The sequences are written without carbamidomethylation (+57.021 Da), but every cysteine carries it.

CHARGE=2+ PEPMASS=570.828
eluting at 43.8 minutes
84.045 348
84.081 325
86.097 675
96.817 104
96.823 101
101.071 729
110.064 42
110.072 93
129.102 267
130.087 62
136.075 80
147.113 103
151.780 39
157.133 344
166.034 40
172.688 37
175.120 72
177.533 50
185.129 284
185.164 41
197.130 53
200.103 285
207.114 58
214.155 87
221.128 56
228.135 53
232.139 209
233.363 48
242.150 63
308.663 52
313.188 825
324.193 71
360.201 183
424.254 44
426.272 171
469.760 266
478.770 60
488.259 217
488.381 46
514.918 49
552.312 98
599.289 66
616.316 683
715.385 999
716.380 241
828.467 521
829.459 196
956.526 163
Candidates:
* LAQIVQQQGR: 0.99
Modifications: none
Chemical formula: C48H85N17O15
Theoretical neutral mass: 1139.6411 Da
Explained intensity: 73%
Bonds covered: 8 of 9
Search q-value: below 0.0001
From protein: Mating pair stabilization protein TraN (traN, P24082)
Protein positions: 523-532
Order taken from the database: L1-A2
Assignments: 175.120 (y1); 232.139 (y2); 360.201 (y3); 488.259 (y4); 616.316 (y5); 308.663 (y5++); 715.385 (y6); 828.467 (y7); 956.526 (y8); 478.770 (y8++); 185.129 (b2); 313.188 (b3); 426.272 (b4); 599.289 (y5-NH3); 157.133 (a2); 200.103 (internal-AQ); 214.155 (internal-QI-CO); 228.135 (internal-VQ); 242.150 (internal-QI); 84.045 (immonium Q-NH3); 86.097 (immonium L/I); 101.071 (immonium Q)

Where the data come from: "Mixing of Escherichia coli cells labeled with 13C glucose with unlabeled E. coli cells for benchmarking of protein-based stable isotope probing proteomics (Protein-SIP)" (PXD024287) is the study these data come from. Sample from Escherichia coli. Benchmark for protein-based stable isotope probing (Protein-SIP) algorithms. Escherichia coli was grown to near-complete labeling on M9 glucose in which 1% or 10% of the glucose was single-carbon (13C2) or fully labeled (13C1-6) 13C glucose, in triplicate cultures. Labeled cells were then mixed with unlabeled cells at fixed ratios (50% to 99% unlabeled) to test quantification of partial labeling. Experimental condition: strain: K-12; material: cell pellet; medium: M9 minimal medium with glucose. The enzyme used for digestion was trypsin. The spectra come from Q Exactive Plus, and fragmentation was by HCD.